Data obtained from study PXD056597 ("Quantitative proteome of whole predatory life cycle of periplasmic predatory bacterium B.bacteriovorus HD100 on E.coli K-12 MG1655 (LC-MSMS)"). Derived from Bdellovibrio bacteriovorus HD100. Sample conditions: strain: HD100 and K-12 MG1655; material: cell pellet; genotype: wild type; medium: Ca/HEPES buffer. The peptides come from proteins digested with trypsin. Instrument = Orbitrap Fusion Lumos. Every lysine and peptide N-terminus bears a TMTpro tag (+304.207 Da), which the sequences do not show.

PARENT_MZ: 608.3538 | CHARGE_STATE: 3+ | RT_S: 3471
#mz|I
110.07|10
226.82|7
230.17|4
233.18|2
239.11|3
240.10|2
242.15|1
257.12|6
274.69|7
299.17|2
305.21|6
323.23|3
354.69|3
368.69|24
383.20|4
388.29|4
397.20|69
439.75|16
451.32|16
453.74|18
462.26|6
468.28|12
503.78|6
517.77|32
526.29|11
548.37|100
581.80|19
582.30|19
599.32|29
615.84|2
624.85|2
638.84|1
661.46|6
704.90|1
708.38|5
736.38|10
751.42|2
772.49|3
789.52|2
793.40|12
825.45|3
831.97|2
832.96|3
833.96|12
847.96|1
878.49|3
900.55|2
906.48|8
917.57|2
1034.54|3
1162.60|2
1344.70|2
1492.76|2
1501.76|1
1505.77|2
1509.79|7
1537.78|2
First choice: YMHGIQQIPK
How sure: high
Formula: C71[13C]14H137N17[15N]4O20S; Intensity explained: 79%; Bond coverage: 9 of 9; Neutral mass: 1822.040 Da
Assigned peaks: imm H = 110.07; int. IQ = 242.15; int. QQ = 257.12; y2^2 = 274.69; int. GIQ = 299.17; intact tag = 305.21; b3^2 = 368.69; b4^2 = 397.20; y1 = 451.32; b5^2 = 453.74; b1 = 468.28; b6^2 = 517.77; y2 = 548.37; b7^2 = 581.80; b7^2+i = 582.30; b2 = 599.32; y3 = 661.46; a3 = 708.38; b3 = 736.38; y4-NH3 = 772.49; y4 = 789.52; b4 = 793.40; a5 = 878.49; y5-NH3 = 900.55; b5 = 906.48; y5 = 917.57; b6 = 1034.54; b7 = 1162.60